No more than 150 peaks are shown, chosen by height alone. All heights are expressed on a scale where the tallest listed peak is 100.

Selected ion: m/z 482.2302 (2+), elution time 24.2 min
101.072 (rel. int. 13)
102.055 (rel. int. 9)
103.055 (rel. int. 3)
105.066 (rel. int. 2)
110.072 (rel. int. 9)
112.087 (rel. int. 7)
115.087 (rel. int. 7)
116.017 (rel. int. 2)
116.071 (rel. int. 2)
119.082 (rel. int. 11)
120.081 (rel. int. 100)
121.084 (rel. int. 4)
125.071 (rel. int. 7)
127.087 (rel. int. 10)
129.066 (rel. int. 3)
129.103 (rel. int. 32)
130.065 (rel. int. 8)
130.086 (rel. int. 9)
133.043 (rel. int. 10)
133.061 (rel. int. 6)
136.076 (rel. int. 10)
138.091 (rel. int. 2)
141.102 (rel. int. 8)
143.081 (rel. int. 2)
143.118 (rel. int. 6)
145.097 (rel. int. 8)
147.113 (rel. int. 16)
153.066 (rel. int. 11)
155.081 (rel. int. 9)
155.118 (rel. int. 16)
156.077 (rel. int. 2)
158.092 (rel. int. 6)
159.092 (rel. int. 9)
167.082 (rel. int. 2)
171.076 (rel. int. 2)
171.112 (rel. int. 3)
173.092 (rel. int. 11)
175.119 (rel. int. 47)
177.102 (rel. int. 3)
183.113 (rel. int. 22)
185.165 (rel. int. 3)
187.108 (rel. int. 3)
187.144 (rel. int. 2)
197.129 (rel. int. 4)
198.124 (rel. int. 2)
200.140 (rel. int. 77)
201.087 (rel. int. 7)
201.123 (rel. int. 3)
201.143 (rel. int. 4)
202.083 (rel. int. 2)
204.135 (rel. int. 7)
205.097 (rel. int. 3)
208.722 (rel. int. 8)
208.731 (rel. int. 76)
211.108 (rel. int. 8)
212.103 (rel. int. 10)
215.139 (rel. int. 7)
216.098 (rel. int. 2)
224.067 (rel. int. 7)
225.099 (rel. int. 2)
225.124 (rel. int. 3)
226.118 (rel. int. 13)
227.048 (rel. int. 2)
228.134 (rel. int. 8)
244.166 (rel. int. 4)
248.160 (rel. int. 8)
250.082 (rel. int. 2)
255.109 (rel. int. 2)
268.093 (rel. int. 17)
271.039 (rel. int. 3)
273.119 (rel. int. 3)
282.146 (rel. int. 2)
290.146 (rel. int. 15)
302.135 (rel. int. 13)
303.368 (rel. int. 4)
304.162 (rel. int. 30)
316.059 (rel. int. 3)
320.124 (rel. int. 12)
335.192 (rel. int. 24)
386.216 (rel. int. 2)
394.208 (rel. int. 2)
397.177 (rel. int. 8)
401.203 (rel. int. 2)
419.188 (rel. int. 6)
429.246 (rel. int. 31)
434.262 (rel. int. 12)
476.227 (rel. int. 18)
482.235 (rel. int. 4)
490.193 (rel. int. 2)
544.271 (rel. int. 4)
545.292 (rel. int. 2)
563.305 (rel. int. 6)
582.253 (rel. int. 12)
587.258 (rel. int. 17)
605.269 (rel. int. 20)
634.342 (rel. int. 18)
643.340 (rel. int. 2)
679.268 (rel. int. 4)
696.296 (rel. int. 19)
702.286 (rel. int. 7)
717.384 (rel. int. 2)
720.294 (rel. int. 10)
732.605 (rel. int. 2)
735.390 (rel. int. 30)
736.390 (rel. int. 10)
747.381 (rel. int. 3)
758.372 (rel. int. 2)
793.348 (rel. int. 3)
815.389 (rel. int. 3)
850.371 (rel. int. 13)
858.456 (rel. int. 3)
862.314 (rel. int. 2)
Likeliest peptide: LGPNYDER (near certain, 99%)
Molecular formula: C41H62N12O15; Theoretical neutral mass: 962.4458 Da; Observed mass: 962.446 Da; Residues the ladder does not order: none
Identified fragments:
102.055	Imm-E
112.087	Imm-R-NH3
136.076	Imm-Y
143.118	a2+
158.092	y1-NH3+
171.112	b2+
175.119	y1+
304.162	y2+
397.177	y6++
419.188	y3+
582.253	y4+
679.268	y5-NH3+
696.296	y5+
793.348	y6+
850.371	y7+

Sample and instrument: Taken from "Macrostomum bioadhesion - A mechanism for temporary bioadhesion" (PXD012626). The sample under study is from Macrostomum lignano. Experimental condition: strain: DV1; material: tail tissue; extract: deglycosylated. The peptides come from proteins digested with trypsin. Acquired on Q Exactive with HCD.